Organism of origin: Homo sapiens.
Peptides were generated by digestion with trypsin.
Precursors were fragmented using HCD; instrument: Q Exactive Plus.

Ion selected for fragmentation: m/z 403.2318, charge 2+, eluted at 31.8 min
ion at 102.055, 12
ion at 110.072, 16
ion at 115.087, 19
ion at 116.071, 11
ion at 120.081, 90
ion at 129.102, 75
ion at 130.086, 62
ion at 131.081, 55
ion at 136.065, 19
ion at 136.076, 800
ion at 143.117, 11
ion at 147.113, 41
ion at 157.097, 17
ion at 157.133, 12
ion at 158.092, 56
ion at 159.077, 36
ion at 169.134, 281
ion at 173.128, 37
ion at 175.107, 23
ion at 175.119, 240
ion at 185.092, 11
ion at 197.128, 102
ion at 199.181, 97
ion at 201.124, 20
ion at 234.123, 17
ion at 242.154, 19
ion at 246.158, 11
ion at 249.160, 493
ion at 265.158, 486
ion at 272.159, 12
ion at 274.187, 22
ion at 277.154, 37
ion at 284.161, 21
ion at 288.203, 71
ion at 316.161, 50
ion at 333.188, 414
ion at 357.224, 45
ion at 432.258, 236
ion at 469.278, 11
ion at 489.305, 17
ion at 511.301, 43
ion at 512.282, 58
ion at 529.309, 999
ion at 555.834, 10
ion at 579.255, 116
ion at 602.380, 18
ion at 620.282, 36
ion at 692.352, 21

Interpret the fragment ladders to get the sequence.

The 2+ precursor at m/z 403.2318 corresponds to a neutral mass of 804.449 Da.

y ions: C-terminus first, starting mass water plus a proton (19.018):
y1 175.119: +156.101 = R
y2 246.158: +71.039 = A
y3 333.188: +87.030 = S
y4 432.258: +99.070 = V
y5 529.309: +97.051 = P
How far from the last y ion to MH+? 276.15 = tentatively L/I + Y, order unknown

Putting the steps together: [276.15]PVSAR. This is not a full sequence.

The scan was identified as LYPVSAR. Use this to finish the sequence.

276.15 Da is LY, whose residues add up to 276.147.
Peptide mass: 804.449 Da (calculated).

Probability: 99%
Fragment matches: 175.12 y_1 | 246.16 y_2 | 333.19 y_3 | 432.26 y_4 | 529.31 y_5 | 265.16 y_5 2+ | 277.15 b_2 | 158.09 y_1-NH3 | 316.16 y_3-NH3 | 511.30 y_5-H2O | 512.28 y_5-NH3 | 249.16 a_2 | 131.08 int SA-CO | 159.08 int SA | 169.13 int PV-CO | 197.13 int PV | 284.16 int PVS | 136.08 imm Y